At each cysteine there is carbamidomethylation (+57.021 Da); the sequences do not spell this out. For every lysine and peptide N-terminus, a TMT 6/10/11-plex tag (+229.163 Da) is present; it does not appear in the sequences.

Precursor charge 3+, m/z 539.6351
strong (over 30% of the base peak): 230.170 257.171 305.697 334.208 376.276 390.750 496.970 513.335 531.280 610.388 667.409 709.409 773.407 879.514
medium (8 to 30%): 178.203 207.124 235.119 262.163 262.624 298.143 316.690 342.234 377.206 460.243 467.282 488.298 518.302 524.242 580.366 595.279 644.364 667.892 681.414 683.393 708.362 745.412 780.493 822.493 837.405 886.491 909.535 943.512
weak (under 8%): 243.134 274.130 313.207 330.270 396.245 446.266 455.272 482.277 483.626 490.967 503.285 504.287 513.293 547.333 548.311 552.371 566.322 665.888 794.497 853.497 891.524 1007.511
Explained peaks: internal PH-CO at 207.124, tag ion at 230.170, internal PH at 235.119, internal LE at 243.134, y2++ at 257.171, y3++ at 305.697, y4++ at 334.208, y1 at 376.276, b1 at 377.206, y5++ at 390.750, y6-H2O++ at 446.266, y6++ at 455.272, b2-CH4SO at 460.243, y2 at 513.335, prec-CH4SO+++ at 518.302, b2 at 524.242, b3-CH4SO at 531.280, y8++ at 547.333, b3 at 595.279, y3 at 610.388, b4-CH4SO at 644.364, y4 at 667.409, b4 at 708.362, b5-CH4SO at 773.407, y5 at 780.493, b5 at 837.405, b6-CH4SO at 886.491, y6-H2O at 891.524, y6 at 909.535, b7-CH4SO at 943.512, b7 at 1007.511
Call: M[Oxidation]M[Oxidation]ALELGPHK
Reliability: high
Modifications: oxidation on M1 and oxidation on M2
Chemical formula: C65[13C]8H123N15[15N]2O19S2
Mass error: +0.2 ppm
Share of listed intensity explained: 65%
Cleavages seen: 9 of 9
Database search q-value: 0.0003
Protein: L-xylulose reductase (Dcxr, Q91X52)
Position in protein: 162-171
Observed mass: 1615.883 Da

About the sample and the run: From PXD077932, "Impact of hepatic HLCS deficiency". Organism: Mus musculus. Recorded for this sample: run type: fraction series; material: liver; genotype: Hlcs floxed; time: 24 h fasted; tmt mix: eGFP-injected control and iCre-injected Hlcs liver knockout; fraction: 3. Enzymatic digestion was performed using trypsin. Spectra were recorded on Orbitrap Fusion Lumos using HCD fragmentation.